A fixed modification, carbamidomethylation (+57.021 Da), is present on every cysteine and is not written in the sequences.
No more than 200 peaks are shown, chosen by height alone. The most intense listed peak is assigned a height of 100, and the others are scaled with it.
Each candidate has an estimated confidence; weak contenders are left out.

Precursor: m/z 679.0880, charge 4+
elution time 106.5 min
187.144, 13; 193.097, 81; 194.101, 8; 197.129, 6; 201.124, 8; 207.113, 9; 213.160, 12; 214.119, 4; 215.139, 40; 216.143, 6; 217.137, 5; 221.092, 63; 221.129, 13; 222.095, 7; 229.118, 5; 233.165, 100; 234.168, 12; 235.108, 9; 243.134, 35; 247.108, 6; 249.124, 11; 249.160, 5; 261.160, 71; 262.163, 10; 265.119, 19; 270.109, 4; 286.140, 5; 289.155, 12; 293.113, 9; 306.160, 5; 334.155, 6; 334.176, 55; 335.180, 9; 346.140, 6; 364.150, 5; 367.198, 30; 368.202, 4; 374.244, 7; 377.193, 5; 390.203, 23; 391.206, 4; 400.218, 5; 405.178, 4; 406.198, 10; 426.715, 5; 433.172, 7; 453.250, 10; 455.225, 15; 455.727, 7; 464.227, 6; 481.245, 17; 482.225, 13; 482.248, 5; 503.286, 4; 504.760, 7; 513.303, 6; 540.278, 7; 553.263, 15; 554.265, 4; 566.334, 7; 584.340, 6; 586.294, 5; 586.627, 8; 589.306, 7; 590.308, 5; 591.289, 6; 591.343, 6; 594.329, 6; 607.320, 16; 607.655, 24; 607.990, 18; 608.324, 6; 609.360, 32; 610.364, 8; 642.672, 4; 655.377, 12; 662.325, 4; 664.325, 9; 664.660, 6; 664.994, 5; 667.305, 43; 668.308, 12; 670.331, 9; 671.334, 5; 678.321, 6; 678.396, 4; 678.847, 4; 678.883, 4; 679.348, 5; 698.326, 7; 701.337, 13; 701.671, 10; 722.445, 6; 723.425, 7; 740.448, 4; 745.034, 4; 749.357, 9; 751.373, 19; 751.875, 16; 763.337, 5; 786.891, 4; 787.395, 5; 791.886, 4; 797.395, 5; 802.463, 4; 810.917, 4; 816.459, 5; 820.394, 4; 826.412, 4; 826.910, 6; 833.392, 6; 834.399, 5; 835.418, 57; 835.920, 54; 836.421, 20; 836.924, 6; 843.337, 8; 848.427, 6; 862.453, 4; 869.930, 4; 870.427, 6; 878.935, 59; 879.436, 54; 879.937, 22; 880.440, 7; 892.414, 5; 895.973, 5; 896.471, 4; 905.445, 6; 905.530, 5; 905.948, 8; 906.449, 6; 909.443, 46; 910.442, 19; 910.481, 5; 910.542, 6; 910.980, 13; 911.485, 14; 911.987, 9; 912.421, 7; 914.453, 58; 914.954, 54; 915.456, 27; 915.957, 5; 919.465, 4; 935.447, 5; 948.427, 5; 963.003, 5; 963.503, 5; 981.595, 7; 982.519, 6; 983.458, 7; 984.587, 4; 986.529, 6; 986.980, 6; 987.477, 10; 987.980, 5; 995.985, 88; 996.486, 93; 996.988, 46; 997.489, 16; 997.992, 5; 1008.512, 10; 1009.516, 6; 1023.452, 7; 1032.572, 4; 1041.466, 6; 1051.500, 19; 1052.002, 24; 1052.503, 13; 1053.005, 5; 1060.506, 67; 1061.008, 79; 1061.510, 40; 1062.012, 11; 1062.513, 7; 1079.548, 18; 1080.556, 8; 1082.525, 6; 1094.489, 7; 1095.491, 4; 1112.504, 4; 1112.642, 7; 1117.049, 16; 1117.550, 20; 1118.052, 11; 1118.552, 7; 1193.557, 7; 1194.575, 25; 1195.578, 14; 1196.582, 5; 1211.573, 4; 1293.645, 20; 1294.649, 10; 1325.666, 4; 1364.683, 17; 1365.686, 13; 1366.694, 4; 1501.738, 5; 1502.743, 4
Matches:
- GYIFLEYASPAHAVDAVKN(+0.98)ADGYKL (confidence 90%)
Calculated mass: 2712.3435 Da; Bonds covered: 15 of 24; Measured neutral mass: 2712.323 Da
Peak annotations: y19++ isotope = 996.486, y19++ = 995.985, a2 = 193.097, y20++ isotope = 1061.008, y20++ = 1060.506, b2 = 221.092, y17++ = 878.935, y18++ = 914.453, y16++ = 835.418, b3 = 334.176, y18++ isotope = 914.954, y17++ isotope = 879.436, y16++ isotope = 835.920, y8 = 909.443, y19++ 2nd isotope = 996.988, y20++ 2nd isotope = 1061.510, y18++ 2nd isotope = 915.456, b11-H2O = 1194.575, b20-NH3++ isotope = 1052.002, y17++ 2nd isotope = 879.937, y16++ 2nd isotope = 836.421, y12 = 1293.645, y21++ isotope = 1117.550, b20-NH3++ = 1051.500, y8 isotope = 910.442, y14++ = 751.373, y10 = 1079.548, y13 = 1364.683, b4 = 481.245, y21++ = 1117.049, y19++ 3rd isotope = 997.489, y14++ isotope = 751.875, y8++ = 455.225, b11-H2O isotope = 1195.578, b20-NH3++ 2nd isotope = 1052.503, y13 isotope = 1365.686, y5-H2O++ = 289.155, y21++ 2nd isotope = 1118.052, y20++ 3rd isotope = 1062.012, y9 = 1008.512, y12 isotope = 1294.649, y19-NH3++ = 987.477, y19+++ = 664.325, b3 isotope = 335.180, a2 isotope = 194.101, y18-NH3++ = 905.948, y10 isotope = 1080.556, y17+++ isotope = 586.627, y17++ 3rd isotope = 880.440, y9++ = 504.760, y10++ = 540.278, b2 isotope = 222.095, y21++ 3rd isotope = 1118.552, y8++ isotope = 455.727, b5 = 594.329, y19+++ isotope = 664.660, y18-H2O++ = 905.445, y17-NH3++ = 870.427, y16-NH3++ = 826.910, y19-H2O++ = 986.980, y18-NH3++ isotope = 906.449, y9 isotope = 1009.516, y16++ 3rd isotope = 836.924, y18++ 3rd isotope = 915.957, y8-NH3 = 892.414, y17+++ = 586.294, b11-H2O 2nd isotope = 1196.582, y15++ isotope = 787.395, b20-NH3++ 3rd isotope = 1053.005, y14 = 1501.738, b4 isotope = 482.248, y19+++ 2nd isotope = 664.994, y19-NH3++ isotope = 987.980, y13 2nd isotope = 1366.694, y14 isotope = 1502.743, y21+++ = 745.034, y15++ = 786.891, y16-H2O++ = 826.412, y17-H2O++ = 869.930

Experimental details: Source species: Homo sapiens. Recorded for this sample: strain: A549; material: cells; treatment: TNF-alpha; extract: diGly ubiquitin remnant enrichment, SCX fractionation; method: SILAC labelling; fraction: 2. Peptides were fragmented with HCD.